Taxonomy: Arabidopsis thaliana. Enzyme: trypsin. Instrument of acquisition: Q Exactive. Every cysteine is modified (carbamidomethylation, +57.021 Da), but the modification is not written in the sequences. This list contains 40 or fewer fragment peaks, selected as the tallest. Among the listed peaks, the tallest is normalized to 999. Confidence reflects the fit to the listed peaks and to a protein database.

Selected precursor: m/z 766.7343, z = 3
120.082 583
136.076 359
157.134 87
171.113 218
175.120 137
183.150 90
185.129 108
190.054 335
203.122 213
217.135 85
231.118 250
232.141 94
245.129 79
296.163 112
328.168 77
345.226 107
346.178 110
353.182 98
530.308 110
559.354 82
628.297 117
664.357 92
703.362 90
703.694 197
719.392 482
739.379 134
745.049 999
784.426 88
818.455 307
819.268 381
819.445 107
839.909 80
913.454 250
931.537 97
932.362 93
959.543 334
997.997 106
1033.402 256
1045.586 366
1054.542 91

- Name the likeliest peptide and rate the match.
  {"ALANEEPETNLANLVCTILGR": "99%"}

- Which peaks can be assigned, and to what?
  719.392	y6
1045.586	y9
818.455	y7
175.120	y1
628.297	b6
185.129	b2
345.226	y3
353.182	b4-NH3
931.537	y8
232.141	y2
157.134	a2
559.354	y5

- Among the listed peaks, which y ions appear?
  y1, y2, y3, y5, y6, y7, y8 and y9.

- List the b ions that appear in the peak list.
  b2 and b6.